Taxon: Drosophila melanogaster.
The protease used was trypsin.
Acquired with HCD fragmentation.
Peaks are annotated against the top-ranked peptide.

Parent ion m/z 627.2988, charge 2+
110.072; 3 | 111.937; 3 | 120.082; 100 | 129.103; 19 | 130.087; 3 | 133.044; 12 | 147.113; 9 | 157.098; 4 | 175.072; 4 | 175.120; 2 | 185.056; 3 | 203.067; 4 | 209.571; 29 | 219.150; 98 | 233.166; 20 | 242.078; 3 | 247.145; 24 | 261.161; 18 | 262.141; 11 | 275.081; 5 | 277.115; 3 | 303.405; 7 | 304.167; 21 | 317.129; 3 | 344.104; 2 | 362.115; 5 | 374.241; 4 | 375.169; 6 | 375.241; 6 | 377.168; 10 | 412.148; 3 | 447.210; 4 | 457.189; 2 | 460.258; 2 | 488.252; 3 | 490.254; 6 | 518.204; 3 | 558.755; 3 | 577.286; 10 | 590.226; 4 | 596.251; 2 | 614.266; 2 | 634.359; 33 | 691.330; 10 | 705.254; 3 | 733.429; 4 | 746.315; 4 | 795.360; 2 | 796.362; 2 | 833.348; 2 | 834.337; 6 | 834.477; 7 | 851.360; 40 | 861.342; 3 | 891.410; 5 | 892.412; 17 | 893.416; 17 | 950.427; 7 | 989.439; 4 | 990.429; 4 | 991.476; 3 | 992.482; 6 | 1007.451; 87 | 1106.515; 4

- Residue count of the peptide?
  It contains 11 residues.

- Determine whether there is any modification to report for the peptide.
  Yes - carbamidomethylation on C5.

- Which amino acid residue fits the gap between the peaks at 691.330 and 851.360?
  Observed 160.030, residue mass 160.031, matched to cysteine (C) with carbamidomethylation.

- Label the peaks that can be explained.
  120.082: imm F | 219.150: a2 | 1007.451: y9 | 851.360: y7 | 247.145: b2 | 304.167: b3 | 129.103: y1-H2O | 133.044: imm C(cam) | 262.141: y2 | 691.330: y6 | 377.168: y3 | 577.286: y5 | 147.113: y1 | 950.427: y8 | 490.254: y4 | 834.337: y7-NH3 | 275.081: int. C[+57.0215]N | 362.115: int. C[+57.0215]NS | 157.098: int. VG | 990.429: y9-NH3 | 1106.515: y10 | 989.439: y9-H2O | 317.129: int. GVC[+57.0215] | 130.087: y1-NH3 | 344.104: int. C[+57.0215]NS-H2O | 833.348: y7-H2O

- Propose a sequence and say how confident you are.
  FVGVC[+57.0215]NSIDDK
Confidence: 99%
Alternatives: none close

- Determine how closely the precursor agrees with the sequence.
  Referenced to the computed m/z of 627.2952, the error is +5.8 ppm.